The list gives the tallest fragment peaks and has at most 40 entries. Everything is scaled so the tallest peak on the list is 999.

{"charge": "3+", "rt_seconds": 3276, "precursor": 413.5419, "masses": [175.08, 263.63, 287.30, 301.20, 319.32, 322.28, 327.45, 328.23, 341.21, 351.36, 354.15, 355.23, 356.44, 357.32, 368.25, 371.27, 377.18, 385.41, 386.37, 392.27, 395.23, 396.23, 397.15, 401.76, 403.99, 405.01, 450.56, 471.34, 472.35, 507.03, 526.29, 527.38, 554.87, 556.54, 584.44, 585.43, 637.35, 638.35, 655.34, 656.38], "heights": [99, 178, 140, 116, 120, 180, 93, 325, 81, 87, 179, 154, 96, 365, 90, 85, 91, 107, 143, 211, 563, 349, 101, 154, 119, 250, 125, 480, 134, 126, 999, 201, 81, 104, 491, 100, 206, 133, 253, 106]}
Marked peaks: [(175.08, "y1"), (322.28, "y2"), (526.29, "y4"), (655.34, "y5"), (328.23, "y5++"), (507.03, "y8++"), (471.34, "b4"), (584.44, "b5"), (357.32, "b6++"), (472.35, "b4 13C"), (527.38, "y4 13C"), (585.43, "b5 13C"), (656.38, "y5 13C")]
First choice: IIDELEGM(ox)FR [almost certain, 99%]
Elemental formula: C54H87N13O18S; Monoisotopic mass: 1237.6013 Da; Precursor mass error: +2.1 ppm; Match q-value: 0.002; Precursor neutral mass: 1237.604 Da

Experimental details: The sample was obtained from Granulicella sp. Conditions of this sample: strain: 5B5; genome: CP046444; material: cells (cytosolic protein extract); time: day 4 of growth; medium: PSYL5 medium. Proteins were proteolysed with trypsin. Spectra from LTQ Orbitrap Velos, fragmentation method CID. MS2 resolution: low (0.5 m/z tolerance).